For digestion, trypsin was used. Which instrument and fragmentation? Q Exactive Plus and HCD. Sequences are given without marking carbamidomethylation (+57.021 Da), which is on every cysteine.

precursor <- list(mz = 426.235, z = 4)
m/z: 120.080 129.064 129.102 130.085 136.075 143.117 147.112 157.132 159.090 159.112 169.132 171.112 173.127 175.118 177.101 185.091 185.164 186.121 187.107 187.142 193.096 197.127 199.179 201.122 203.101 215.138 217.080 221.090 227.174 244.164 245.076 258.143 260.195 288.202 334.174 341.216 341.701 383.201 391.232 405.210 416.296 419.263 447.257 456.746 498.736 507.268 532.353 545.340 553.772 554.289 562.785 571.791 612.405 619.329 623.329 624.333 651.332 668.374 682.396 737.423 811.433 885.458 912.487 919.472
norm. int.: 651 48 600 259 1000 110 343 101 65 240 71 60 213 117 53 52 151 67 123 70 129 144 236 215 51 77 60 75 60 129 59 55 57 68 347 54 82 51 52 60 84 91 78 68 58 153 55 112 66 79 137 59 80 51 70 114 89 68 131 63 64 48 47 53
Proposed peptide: LGYLLETTEHEIRK
Match probability: 0.98
Other possibilities: none
Mods: none
Elemental formula: C76H124N20O24
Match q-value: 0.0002
Assignments: 129.102 is y(1)-H2O, 130.085 is y(1)-NH3, 136.075 is immonium Y, 143.117 is a(2), 147.112 is y(1), 171.112 is b(2), 334.174 is b(3), 341.701 is y(5)^2, 416.296 is y(3), 419.263 is a(4), 447.257 is b(4), 456.746 is y(7)^2, 507.268 is y(8)^2, 545.340 is y(4), 562.785 is y(9)-H2O^2, 571.791 is y(9)^2, 619.329 is y(10)-H2O^2, 682.396 is y(5), 811.433 is y(6), 912.487 is y(7)